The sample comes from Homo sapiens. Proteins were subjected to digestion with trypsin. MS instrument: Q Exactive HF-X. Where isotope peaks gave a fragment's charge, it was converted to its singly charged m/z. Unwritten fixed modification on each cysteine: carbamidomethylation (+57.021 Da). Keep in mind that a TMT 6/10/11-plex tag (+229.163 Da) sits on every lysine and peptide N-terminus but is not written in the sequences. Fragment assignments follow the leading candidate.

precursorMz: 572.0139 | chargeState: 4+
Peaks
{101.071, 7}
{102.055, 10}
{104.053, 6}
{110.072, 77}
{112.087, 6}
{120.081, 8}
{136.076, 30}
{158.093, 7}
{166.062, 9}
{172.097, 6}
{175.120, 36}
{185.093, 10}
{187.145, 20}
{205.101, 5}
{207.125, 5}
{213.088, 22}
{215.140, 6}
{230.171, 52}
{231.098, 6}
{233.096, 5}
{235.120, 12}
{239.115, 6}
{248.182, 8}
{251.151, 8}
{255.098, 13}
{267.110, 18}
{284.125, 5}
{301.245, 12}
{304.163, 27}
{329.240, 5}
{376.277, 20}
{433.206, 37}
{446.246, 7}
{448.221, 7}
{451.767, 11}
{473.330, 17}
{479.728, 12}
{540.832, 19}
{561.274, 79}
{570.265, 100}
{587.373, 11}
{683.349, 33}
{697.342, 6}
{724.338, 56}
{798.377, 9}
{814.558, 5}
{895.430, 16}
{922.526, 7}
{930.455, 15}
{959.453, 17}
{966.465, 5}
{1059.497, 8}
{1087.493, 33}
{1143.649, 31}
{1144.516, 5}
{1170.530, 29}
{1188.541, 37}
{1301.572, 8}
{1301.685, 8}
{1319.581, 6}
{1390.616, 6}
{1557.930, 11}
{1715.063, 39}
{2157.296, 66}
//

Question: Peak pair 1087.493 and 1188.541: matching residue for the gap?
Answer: The observed gap, 101.048, agrees with the residue mass of threonine (T), 101.048.

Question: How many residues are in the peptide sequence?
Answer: A total of 17 residues.

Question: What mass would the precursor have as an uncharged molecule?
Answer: Multiplying (m/z − 1.00728) by 4 gives a neutral mass of 2284.026 Da.

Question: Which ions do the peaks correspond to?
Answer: [(102.055, "immonium E"), (104.053, "immonium M"), (110.072, "immonium H"), (112.087, "immonium R-NH3"), (136.076, "immonium Y"), (158.093, "y1-NH3"), (175.120, "y1"), (185.093, "internal PD-CO"), (205.101, "internal TM-CO"), (207.125, "internal PH-CO"), (213.088, "internal PD"), (230.171, "intact tag"), (231.098, "internal ET"), (233.096, "internal TM"), (235.120, "internal PH"), (239.115, "internal HE-CO"), (251.151, "internal IH"), (267.110, "internal HE"), (284.125, "internal APD"), (304.163, "y2"), (433.206, "y3"), (446.246, "b2"), (448.221, "y7 2+"), (479.728, "b6 2+"), (561.274, "b3"), (570.265, "y4"), (683.349, "y5"), (724.338, "b4"), (798.377, "y6"), (895.430, "y7"), (966.465, "y8"), (1059.497, "a7"), (1087.493, "b7"), (1170.530, "b8-H2O"), (1188.541, "b8"), (1301.572, "b9-H2O"), (1319.581, "b9"), (1390.616, "b10")]

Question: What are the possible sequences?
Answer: SEDYPHETMAPDIHEER (prob. 99%)

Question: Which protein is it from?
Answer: Histone-lysine N-methyltransferase MECOM (MECOM, Q03112), residues 191 to 207.

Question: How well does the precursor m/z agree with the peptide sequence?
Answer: Error in ppm: -0.2 (calculated m/z 572.0140).

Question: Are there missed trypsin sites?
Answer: No.

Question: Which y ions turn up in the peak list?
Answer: y1, y2, y3, y4, y5, y6, y7 and y8.